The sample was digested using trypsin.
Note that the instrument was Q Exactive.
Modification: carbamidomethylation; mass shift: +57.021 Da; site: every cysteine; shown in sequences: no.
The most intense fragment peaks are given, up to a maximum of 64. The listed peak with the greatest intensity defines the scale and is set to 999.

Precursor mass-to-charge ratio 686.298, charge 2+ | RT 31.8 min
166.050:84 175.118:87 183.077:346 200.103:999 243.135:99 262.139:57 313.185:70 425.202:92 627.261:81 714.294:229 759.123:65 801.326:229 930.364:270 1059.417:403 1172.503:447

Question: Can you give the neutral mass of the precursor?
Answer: Result 1370.581 Da; calc: (m/z − 1.00728) × 2.

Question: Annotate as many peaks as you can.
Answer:
| m/z | ion |
|---|---|
| 262.139 | y2 +DK |
| 425.202 | y3 +Y |
| 627.261 | y5 +SD |
| 714.294 | y6 +S |
| 801.326 | y7 +S |
| 930.364 | y8 +E |
| 1059.417 | y9 +E |
| 1172.503 | y10 +I |
| 200.103 | b2 +AQ |
| 313.185 | b3 +I |
| 183.077 | b2-NH3 |
| 243.135 | int(IE) |

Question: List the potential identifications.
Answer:
* AQIEESSSDYDK | confident

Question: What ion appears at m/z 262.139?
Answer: For m/z 262.139, the assignment is y2: the last 2 residues (DK), charge 1+.

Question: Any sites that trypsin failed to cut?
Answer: No, none.

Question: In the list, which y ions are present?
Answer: y2, y3, y5, y6, y7, y8, y9 and y10.

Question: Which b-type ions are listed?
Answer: b2 and b3.